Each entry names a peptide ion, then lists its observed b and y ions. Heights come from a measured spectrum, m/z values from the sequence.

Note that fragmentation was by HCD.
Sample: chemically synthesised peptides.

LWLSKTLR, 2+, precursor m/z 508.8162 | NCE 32
175.119 5 y1+
288.203 1 y2+
300.171 42 b2+
302.692 2 y5++
359.235 12 y6++
389.251 7 y3+
413.255 3 b3+
452.274 26 y7++
517.346 9 y4+
604.378 55 y5+
717.462 100 y6+
903.541 11 y7+

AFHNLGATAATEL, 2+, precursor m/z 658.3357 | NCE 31
132.102 49 y1+
219.113 8 b2+
261.145 40 y2+
356.182 45 b7++
362.192 40 y3+
406.706 34 b8++
442.225 83 b9++
470.215 34 b4+
477.743 26 b10++
528.267 30 b11++
583.299 58 b5+
640.320 60 b6+
711.357 85 b7+
812.405 77 b8+
883.442 74 b9+
954.479 100 b10+
1055.527 34 b11+
1184.569 15 b12+

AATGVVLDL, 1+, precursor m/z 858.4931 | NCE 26
244.129 3 b3+
247.129 9 y2+
301.151 13 b4+
360.213 6 y3+
400.219 98 b5+
459.281 16 y4+
499.287 100 b6+
558.350 3 y5+
612.372 47 b7+
615.371 2 y6+
716.419 11 y7+
727.398 42 b8+

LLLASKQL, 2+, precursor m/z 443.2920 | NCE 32
132.102 12 y1+
227.175 100 b2+
260.160 21 y2+
388.255 22 y3+
475.287 35 y4+
546.325 48 y5+
659.409 58 y6+
772.493 13 y7+

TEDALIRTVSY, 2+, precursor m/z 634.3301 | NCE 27
182.081 23 y1+
231.098 46 b2+
269.113 47 y2+
346.124 31 b3+
368.182 1 y3+
400.219 2 b7++
417.162 18 b4+
450.743 6 b8++
469.229 1 y4+
500.277 2 b9++
530.246 10 b5+
543.793 4 b10++
625.330 39 y5+
643.330 2 b6+
738.414 52 y6+
799.431 7 b7+
851.499 38 y7+
900.479 11 b8+
922.536 26 y8+
999.547 44 b9+
1037.563 100 y9+
1086.579 14 b10+
1166.605 2 y10+

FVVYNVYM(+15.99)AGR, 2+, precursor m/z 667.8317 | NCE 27
175.119 2 y1+
232.140 4 y2+
247.144 100 b2+
303.178 7 y3+
346.213 32 b3+
413.697 1 y7++
450.213 9 y4+
495.229 6 y8++
509.276 3 b4+
544.763 7 y9++
594.298 1 y10++
613.276 50 y5+
623.319 4 b5+
712.345 19 y6+
722.387 4 b6+
826.388 46 y7+
989.451 60 y8+
1088.519 46 y9+
1187.588 1 y10+

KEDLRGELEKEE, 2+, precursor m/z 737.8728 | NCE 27
148.060 4 y1+
258.145 4 b2+
277.103 4 y2+
373.172 14 b3+
405.198 20 y3+
534.241 5 y4+
535.777 11 b9++
551.791 6 y9++
599.825 69 b10++
609.304 2 y10++
642.357 5 b5+
647.325 3 y5+
664.346 100 b11++
673.825 10 y11++
828.421 7 b7+
833.389 3 y7+
941.505 14 b8+
989.490 4 y8+
1070.548 36 b9+
1102.574 14 y9+
1198.643 11 b10+
1217.601 6 y10+
1346.643 3 y11+

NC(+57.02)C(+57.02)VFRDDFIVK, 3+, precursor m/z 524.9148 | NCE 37
147.113 100 y1+
246.181 76 y2+
275.081 22 b2+
359.265 8 y3+
435.112 4 b3+
446.748 21 y7++
506.334 18 y4+
520.282 69 y8++
569.816 68 y9++
621.361 5 y5+
649.832 28 y10++
729.847 6 y11++
736.388 6 y6+
892.489 2 y7+
1039.557 4 y8+
1067.403 14 b8+
1214.472 11 b9+

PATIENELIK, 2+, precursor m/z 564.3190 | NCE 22
147.113 27 y1+
169.097 100 b2+
260.197 12 y2+
270.145 39 b3+
373.281 6 y3+
383.229 15 b4+
480.274 9 y8++
512.271 9 b5+
515.793 3 y9++
616.366 15 y5+
745.409 36 y6+
755.357 6 b7+
858.493 27 y7+
868.441 9 b8+
959.541 88 y8+
981.525 9 b9+
1030.578 27 y9+

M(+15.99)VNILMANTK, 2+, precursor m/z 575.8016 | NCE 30
147.113 12 y1+
247.111 42 b2+
248.160 11 y2+
361.154 34 b3+
362.203 19 y3+
433.241 38 y4+
474.238 17 b4+
564.281 49 y5+
587.322 2 b5+
677.365 70 y6+
790.449 34 y7+
903.443 2 b8+
904.492 100 y8+
1003.560 12 y9+

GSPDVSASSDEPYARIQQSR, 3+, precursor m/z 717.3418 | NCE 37
145.061 4 b2+
175.119 6 y1+
357.140 6 b4+
456.209 5 b5+
518.268 4 y4+
559.807 42 y9++
624.328 64 y10++
631.352 6 y5+
681.842 4 y11++
725.358 11 y12++
768.874 34 y13++
804.392 33 y14++
847.908 100 y15++
897.442 37 y16++
954.956 20 y17++
1003.482 4 y18++

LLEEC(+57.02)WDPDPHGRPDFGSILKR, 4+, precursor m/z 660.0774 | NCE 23
227.175 41 b2+
356.218 12 b3+
493.944 76 y13+++
564.637 100 y15+++
602.980 12 y16+++
645.291 6 b5+
665.006 18 y17+++
718.350 29 y18+++
740.413 29 y13++
761.364 29 y19+++
804.378 88 y20+++
842.073 12 y21+++
846.452 29 y15++
903.966 6 y16++
946.398 24 b7+
1158.477 12 b9+

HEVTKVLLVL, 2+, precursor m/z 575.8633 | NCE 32
132.102 15 y1+
231.170 47 y2+
267.109 100 b2+
344.254 5 y3+
347.698 23 b6++
366.177 34 b3+
404.240 87 b7++
457.338 3 y4+
460.782 89 b8++
467.225 20 b4+
510.316 54 b9++
595.320 44 b5+
694.388 58 b6+
785.549 5 y7+
807.472 55 b7+
884.618 10 y8+
920.556 35 b8+
1013.661 5 y9+
1019.625 4 b9+

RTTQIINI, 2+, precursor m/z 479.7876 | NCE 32
132.102 12 y1+
244.135 5 b4++
246.145 25 y2+
258.156 1 b2+
300.677 2 b5++
359.204 3 b3+
487.262 65 b4+
600.346 100 b5+
713.430 48 b6+
827.473 22 b7+